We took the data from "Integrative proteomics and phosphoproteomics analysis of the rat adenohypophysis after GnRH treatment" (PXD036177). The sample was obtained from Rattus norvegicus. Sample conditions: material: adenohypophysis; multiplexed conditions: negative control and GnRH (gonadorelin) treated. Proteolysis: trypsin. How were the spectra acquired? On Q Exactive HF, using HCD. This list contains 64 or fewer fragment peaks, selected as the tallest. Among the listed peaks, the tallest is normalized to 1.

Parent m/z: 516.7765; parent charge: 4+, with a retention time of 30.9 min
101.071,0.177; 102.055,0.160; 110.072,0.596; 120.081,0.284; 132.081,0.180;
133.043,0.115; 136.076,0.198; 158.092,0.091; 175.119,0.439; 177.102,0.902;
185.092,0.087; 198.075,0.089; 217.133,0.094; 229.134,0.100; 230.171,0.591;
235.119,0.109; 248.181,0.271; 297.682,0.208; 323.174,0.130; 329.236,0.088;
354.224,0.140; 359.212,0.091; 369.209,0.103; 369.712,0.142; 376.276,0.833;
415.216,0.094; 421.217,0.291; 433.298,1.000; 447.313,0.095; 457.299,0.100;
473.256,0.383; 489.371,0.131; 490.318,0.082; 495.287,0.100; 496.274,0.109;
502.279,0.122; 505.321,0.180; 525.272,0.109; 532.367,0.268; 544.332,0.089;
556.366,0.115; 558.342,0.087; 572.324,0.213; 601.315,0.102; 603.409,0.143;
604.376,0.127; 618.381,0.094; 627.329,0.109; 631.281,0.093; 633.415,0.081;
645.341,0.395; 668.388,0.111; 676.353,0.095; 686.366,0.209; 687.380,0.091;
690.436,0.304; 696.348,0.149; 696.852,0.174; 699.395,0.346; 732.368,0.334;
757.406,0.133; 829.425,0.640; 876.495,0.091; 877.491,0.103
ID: (+229.16)-ENVNATENC(+57.02)ISAVGK(+229.16) - 0.99
Mass error: +2.2 ppm; Bonds covered: 10 of 14; Organism: Rattus norvegicus; Observed mass: 2063.077 Da; Order taken from the database: T6-I10
Peak assignments:
- 102.055: E immonium
- 133.043: C(cam) immonium
- 230.171: tag ion
- 359.212: b1
- 376.276: y1
- 433.298: y2
- 473.256: b2
- 532.367: y3
- 544.332: a3
- 572.324: b3
- 603.409: y4
- 645.341: y10-H2O^2
- 686.366: b4
- 690.436: y5
- 757.406: b5